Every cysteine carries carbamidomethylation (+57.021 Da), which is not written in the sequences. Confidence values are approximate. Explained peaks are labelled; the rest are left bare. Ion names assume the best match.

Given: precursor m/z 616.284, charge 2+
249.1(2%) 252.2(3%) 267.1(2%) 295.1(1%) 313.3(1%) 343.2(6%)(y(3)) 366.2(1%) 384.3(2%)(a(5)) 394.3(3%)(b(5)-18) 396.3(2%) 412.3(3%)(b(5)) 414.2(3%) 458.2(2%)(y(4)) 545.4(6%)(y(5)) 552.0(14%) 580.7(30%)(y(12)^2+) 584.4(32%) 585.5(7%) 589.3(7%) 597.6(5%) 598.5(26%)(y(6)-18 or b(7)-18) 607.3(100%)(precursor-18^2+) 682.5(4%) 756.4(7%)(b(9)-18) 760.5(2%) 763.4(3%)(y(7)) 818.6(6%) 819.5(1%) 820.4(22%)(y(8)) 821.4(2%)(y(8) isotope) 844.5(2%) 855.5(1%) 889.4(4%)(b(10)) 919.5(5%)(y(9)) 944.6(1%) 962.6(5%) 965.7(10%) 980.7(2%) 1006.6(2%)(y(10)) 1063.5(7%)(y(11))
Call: APGSVGM(ox)ASDASR(+10) (prob. 99%)
Molecular formula: C41[13C]6H80N12[15N]4O20S | Monoisotopic mass: 1230.5538 Da | Matched intensity: 67% | Backbone bonds with an ion: 9 of 12 | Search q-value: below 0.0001 | Protein: Large ribosomal subunit protein uL3 (rplC, A6QJ92) | Position in protein: 150-162 | Protein's organism: Staphylococcus aureus

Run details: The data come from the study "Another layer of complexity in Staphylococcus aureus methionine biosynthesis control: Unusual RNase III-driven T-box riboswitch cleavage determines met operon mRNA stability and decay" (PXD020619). Sample origin: Staphylococcus aureus subsp. aureus str. Newman. Glass-bead lysis, TCEP reduction, iodoacetamide alkylation, tryptic in-solution digest, C18 ZipTip desalting; nanoLC (20 cm C18, 180 min acetonitrile gradient) on Orbitrap Elite/Velos Pro, full scan at 60,000 resolution, top-20 CID MS/MS in ion trap. Digestion of the proteins employed trypsin. Fragment masses are of low resolution, good to about 0.5 m/z.